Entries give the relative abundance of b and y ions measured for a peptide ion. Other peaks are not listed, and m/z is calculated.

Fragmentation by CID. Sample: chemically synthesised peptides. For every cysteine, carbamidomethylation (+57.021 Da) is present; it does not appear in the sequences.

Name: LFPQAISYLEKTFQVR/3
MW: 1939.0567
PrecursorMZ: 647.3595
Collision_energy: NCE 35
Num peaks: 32
261.160 46 b2
274.187 1 y2
275.161 1 y4(2+)
325.685 1 y5(2+)
358.213 1 b3
389.732 2 y6(2+)
402.246 2 y3
454.253 4 y7(2+)
486.271 2 b4
510.795 2 y8(2+)
549.314 5 y4
557.308 10 b5
592.327 8 y9(2+)
635.843 20 y10(2+)
650.362 1 y5
670.392 7 b6
692.385 17 y11(2+)
696.382 3 b12(2+)
727.904 33 y12(2+)
757.424 4 b7
778.457 3 y6
791.933 17 y13(2+)
833.946 4 b14(2+)
840.459 999 y14(2+)
907.500 2 y7
913.994 9 y15(2+)
920.488 1 b8
1020.584 1 y8
1033.572 1 b9
1162.614 1 b10
1290.709 1 b11
1383.763 1 y11

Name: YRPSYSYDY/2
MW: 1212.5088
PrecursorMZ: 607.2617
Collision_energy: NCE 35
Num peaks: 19
182.081 116 y1
297.108 412 y2
320.172 558 b2
377.680 10 b6(2+)
417.224 7 b3
459.211 67 b7(2+)
460.171 103 y3
504.257 66 b4
516.725 999 b8(2+)
525.730 10 y8(2+)
547.203 150 y4
667.320 397 b5
710.267 39 y5
754.352 278 b6
797.299 3 y6
894.352 733 y7
917.415 694 b7
1032.442 774 b8
1050.453 10 y8

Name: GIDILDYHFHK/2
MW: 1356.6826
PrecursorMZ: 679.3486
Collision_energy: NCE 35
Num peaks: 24
284.172 107 y2
286.140 344 b3
366.185 17 y5(2+)
399.224 323 b4
423.698 24 y6(2+)
431.240 187 y3
480.240 76 y7(2+)
512.308 141 b5
536.782 459 y8(2+)
537.766 20 b9(2+)
568.299 238 y4
594.296 619 y9(2+)
606.296 165 b10(2+)
627.335 199 b6
650.838 80 y10(2+)
731.362 612 y5
790.398 113 b7
846.389 999 y6
927.457 314 b8
959.473 908 y7
1072.557 122 y8
1074.526 315 b9
1187.584 169 y9
1211.584 349 b10

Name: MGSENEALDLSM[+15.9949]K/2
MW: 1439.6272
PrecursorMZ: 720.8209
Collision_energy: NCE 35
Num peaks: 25
276.101 32 b3
294.148 66 y2
381.180 431 y3
397.210 6 y7(2+)
405.144 91 b4
494.264 526 y4
518.753 19 y9(2+)
519.187 82 b5
583.274 22 y10(2+)
609.291 999 y5
626.790 188 y11(2+)
648.229 173 b6
655.301 138 y12(2+)
722.375 1 y6
793.412 937 y7
832.351 211 b8
922.455 348 y8
947.378 349 b9
1036.498 489 y9
1060.462 190 b10
1147.494 69 b11
1165.541 118 y10
1252.573 61 y11
1294.529 52 b12
1309.594 88 y12

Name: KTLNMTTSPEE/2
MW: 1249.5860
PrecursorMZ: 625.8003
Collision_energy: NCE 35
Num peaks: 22
230.150 5 b2
277.103 37 y2
343.234 24 b3
345.186 7 b6(2+)
374.156 830 y3
439.226 9 b8(2+)
457.277 42 b4
461.188 303 y4
487.752 26 b9(2+)
552.274 415 b10(2+)
562.235 126 y5
588.317 294 b5
663.283 248 y6
689.365 137 b6
790.413 432 b7
794.324 71 y7
877.445 999 b8
908.367 60 y8
974.498 41 b9
1021.451 16 y9
1103.540 192 b10
1122.498 64 y10

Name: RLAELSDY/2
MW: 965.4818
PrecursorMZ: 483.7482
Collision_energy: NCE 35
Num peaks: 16
182.081 429 y1
270.192 19 b2
292.182 22 b5(2+)
297.108 392 y2
335.698 27 b6(2+)
341.230 57 b3
384.140 357 y3
393.211 105 b7(2+)
470.272 205 b4
497.224 143 y4
583.356 513 b5
626.267 41 y5
670.388 520 b6
697.304 19 y6
785.415 999 b7
810.388 1 y7

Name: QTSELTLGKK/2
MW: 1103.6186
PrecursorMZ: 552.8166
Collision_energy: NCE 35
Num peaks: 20
230.114 390 b2
275.208 83 y2
317.146 30 b3
330.226 44 y6(2+)
332.229 258 y3
394.747 23 y7(2+)
438.263 482 y8(2+)
445.313 241 y4
446.188 118 b4
479.764 188 b9(2+)
546.361 512 y5
559.272 18 b5
659.445 419 y6
660.320 162 b6
773.404 61 b7
788.488 167 y7
830.425 61 b8
875.520 999 y8
958.520 256 b9
976.567 147 y9

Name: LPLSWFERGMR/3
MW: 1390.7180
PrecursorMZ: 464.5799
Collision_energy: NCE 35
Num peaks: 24
175.119 8 y1
182.094 5 y3(2+)
211.144 86 b2
260.145 18 y4(2+)
306.159 3 y2
324.228 24 b3
324.666 24 y5(2+)
363.181 8 y3
398.200 31 y6(2+)
411.260 15 b4
491.240 71 y7(2+)
515.279 8 b8(2+)
519.282 6 y4
534.756 272 y8(2+)
591.298 999 y9(2+)
597.340 11 b5
609.310 3 b10(2+)
639.824 936 y10(2+)
648.325 3 y5
744.408 4 b6
795.393 1 y6
873.451 2 b7
981.472 1 y7
1029.552 1 b8

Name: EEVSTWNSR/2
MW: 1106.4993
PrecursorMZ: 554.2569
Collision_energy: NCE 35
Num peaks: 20
175.119 23 y1
259.092 126 b2
262.151 166 y2
281.640 2 y4(2+)
332.164 9 y5(2+)
358.161 153 b3
375.680 27 y6(2+)
376.194 647 y3
425.214 270 y7(2+)
445.193 25 b4
489.736 10 y8(2+)
546.241 198 b5
562.273 848 y4
663.321 599 y5
732.320 64 b6
750.353 999 y6
846.363 13 b7
849.421 275 y7
933.395 6 b8
978.464 5 y8

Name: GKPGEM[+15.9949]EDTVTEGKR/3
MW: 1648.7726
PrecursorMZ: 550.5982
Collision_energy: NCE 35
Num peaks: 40
175.119 3 y1
180.621 1 y3(2+)
186.124 37 b2
235.124 1 b5(2+)
245.143 1 y4(2+)
283.176 2 b3
295.666 11 y5(2+)
303.214 1 y2
340.198 1 b4
345.201 5 y6(2+)
360.235 15 y3
373.163 1 b7(2+)
395.725 24 y7(2+)
430.676 1 b8(2+)
453.238 8 y8(2+)
469.241 4 b5
481.200 3 b9(2+)
489.278 408 y4
517.759 5 y9(2+)
530.734 9 b10(2+)
590.326 53 y5
591.277 24 y10(2+)
616.276 1 b6
645.780 2 b12(2+)
655.798 4 y11(2+)
674.290 1 b13(2+)
684.309 30 y12(2+)
689.394 7 y6
732.835 999 y13(2+)
738.338 3 b14(2+)
745.319 3 b7
790.442 9 y7
860.345 12 b8
905.469 2 y8
961.393 5 b9
1034.511 2 y9
1060.462 5 b10
1181.547 1 y10
1290.552 3 b12
1347.573 1 b13

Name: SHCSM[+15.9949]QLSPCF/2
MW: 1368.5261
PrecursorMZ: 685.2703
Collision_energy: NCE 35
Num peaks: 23
225.098 6 b2
310.102 5 b5(2+)
326.117 125 y2
374.131 2 b6(2+)
385.129 8 b3
423.170 904 y3
472.161 3 b4
474.189 3 b8(2+)
510.202 438 y4
522.716 7 b9(2+)
602.731 154 b10(2+)
619.196 53 b5
623.286 28 y5
641.754 14 y10(2+)
747.255 44 b6
751.344 31 y6
860.339 486 b7
898.380 5 y7
947.371 999 b8
985.412 15 y8
1044.424 9 b9
1145.442 10 y9
1204.454 3 b10

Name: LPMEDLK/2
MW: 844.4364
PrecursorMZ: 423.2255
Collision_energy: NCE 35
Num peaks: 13
147.113 32 y1
211.144 59 b2
260.197 750 y2
318.157 37 y5(2+)
342.185 9 b3
366.683 763 y6(2+)
375.224 9 y3
471.227 6 b4
504.266 25 y4
586.254 999 b5
635.307 270 y5
699.338 20 b6
732.360 257 y6